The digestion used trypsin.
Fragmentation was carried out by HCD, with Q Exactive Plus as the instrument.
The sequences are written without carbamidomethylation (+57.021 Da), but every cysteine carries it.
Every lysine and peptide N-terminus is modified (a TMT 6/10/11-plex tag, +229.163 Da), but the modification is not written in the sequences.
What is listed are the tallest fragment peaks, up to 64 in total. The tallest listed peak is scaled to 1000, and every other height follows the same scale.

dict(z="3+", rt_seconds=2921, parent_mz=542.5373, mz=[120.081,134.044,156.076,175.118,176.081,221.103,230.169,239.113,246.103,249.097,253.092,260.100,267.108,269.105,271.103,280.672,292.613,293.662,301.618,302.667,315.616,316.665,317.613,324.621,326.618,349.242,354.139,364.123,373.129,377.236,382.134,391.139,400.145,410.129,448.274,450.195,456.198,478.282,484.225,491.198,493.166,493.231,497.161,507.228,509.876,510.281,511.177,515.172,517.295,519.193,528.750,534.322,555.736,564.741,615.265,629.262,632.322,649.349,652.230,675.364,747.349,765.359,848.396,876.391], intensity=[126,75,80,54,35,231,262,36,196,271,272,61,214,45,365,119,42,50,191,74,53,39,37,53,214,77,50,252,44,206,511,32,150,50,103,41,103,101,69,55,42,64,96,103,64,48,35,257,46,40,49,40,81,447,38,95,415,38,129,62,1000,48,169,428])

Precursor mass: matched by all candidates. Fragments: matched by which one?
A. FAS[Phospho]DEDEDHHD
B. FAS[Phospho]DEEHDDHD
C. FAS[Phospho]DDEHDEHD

C
b and y ions matched: 7 for A, 5 for B and 10 for C.

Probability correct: 99%
Labelled peaks: 120.081 [F immonium], 134.044 [y(1)], 230.169 [whole tag], 239.113 [internal EH-28], 249.097 [internal EH-18], 253.092 [y(2)-18], 267.108 [internal EH], 271.103 [y(2)], 317.613 [y(5)-18^2], 326.618 [y(5)^2], 349.242 [a(1)], 377.236 [b(1)], 382.134 [y(3)-18], 391.139 [y(6)^2], 400.145 [y(3)], 448.274 [b(2)], 497.161 [y(4)-18], 507.228 [b(7)-98^2], 509.876 [precursor-98^3], 511.177 [internal EHDE], 515.172 [y(4)], 517.295 [b(3)-98], 519.193 [internal HDEH], 564.741 [b(8)-98^2], 615.265 [b(3)], 629.262 [b(9)-98^2], 632.322 [b(4)-98], 652.230 [y(5)], 747.349 [b(5)-98], 876.391 [b(6)-98]